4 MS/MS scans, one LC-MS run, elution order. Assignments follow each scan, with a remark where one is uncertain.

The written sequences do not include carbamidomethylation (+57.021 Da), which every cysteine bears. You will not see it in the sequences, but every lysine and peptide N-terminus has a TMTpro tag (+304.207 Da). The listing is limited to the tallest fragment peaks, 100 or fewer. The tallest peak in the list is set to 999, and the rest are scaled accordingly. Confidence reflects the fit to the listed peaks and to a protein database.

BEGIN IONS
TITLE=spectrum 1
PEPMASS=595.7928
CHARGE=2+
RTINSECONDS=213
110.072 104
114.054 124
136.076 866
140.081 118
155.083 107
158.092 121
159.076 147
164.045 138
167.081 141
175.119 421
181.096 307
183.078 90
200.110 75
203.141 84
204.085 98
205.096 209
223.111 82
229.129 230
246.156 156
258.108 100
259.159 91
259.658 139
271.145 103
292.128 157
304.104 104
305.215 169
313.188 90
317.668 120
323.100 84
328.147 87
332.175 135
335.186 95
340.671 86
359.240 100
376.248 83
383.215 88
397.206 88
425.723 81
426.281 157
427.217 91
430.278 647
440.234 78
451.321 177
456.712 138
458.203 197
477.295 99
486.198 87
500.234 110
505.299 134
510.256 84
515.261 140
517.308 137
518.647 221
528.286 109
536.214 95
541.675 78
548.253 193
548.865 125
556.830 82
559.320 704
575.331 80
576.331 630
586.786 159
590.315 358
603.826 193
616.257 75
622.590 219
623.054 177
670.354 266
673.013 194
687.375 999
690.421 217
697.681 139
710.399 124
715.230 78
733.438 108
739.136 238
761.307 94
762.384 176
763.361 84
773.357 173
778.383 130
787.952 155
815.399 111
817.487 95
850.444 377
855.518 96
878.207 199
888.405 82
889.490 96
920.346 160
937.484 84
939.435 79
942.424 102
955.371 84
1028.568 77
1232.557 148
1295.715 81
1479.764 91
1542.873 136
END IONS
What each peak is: nothing assigned
Leading candidate: none found
Neutral mass: 1189.571 Da

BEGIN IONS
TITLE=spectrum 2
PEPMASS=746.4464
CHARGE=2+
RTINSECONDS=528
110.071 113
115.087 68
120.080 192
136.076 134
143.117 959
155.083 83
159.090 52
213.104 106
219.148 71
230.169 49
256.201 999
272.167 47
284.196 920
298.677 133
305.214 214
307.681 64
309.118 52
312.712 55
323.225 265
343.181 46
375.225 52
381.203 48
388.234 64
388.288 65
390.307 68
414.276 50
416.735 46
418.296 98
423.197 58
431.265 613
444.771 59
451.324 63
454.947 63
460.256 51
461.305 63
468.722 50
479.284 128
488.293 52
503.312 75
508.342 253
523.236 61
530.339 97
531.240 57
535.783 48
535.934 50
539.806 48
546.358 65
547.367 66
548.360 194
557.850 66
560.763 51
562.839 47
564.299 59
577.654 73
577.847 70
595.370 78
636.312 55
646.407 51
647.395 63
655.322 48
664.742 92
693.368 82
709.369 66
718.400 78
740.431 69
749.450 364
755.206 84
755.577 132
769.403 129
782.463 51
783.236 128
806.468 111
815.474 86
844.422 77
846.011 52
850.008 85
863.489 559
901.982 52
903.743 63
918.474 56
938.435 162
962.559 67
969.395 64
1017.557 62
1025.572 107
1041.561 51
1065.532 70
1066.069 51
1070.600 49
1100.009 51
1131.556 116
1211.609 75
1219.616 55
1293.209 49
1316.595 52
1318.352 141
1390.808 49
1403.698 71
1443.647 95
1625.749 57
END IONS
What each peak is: nothing assigned
Leading candidate: unassigned
Neutral mass: 1490.878 Da

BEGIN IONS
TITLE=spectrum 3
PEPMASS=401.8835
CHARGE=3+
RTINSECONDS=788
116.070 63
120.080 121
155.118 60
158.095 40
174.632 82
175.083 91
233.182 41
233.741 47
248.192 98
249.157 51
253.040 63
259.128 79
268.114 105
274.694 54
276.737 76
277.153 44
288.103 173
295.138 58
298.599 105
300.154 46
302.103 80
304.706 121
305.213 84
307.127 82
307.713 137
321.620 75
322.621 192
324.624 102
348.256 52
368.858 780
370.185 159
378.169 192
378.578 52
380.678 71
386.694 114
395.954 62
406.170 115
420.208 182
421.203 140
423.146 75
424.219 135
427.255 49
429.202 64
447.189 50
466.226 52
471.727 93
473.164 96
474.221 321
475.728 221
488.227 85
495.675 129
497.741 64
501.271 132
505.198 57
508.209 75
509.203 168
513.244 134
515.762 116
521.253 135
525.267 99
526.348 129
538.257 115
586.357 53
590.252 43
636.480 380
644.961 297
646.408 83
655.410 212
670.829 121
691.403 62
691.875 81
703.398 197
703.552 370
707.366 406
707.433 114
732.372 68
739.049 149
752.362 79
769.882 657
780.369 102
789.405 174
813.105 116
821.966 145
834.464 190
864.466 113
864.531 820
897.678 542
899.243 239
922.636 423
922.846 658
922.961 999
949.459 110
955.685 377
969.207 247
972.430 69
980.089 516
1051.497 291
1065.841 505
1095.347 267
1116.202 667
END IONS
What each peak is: nothing assigned
Leading candidate: unassigned
Neutral mass: 1202.629 Da

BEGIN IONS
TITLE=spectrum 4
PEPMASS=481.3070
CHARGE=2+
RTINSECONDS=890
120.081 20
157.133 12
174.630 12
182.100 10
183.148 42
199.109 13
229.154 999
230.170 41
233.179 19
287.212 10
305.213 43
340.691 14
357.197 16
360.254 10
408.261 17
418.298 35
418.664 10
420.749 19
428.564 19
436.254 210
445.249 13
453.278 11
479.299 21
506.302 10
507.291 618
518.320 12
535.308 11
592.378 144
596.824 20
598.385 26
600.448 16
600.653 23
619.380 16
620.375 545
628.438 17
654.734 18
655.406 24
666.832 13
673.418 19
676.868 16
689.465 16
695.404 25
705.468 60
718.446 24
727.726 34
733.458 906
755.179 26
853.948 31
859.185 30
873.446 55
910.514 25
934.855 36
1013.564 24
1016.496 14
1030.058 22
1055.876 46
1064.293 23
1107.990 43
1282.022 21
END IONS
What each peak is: nothing assigned
Leading candidate: no reliable match
Neutral mass: 960.599 Da

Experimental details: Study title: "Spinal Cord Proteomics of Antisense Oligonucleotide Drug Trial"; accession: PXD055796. Taxon: Homo sapiens. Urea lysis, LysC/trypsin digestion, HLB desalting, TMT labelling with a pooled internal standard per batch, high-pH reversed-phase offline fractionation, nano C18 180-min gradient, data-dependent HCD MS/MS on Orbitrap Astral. Conditions of this sample: run type: fraction series; material: spinal cord tissue; extract: high-pH reversed-phase peptide fraction; fraction: 23. The proteins were cleaved with trypsin. Spectra were recorded on Orbitrap Astral using HCD fragmentation.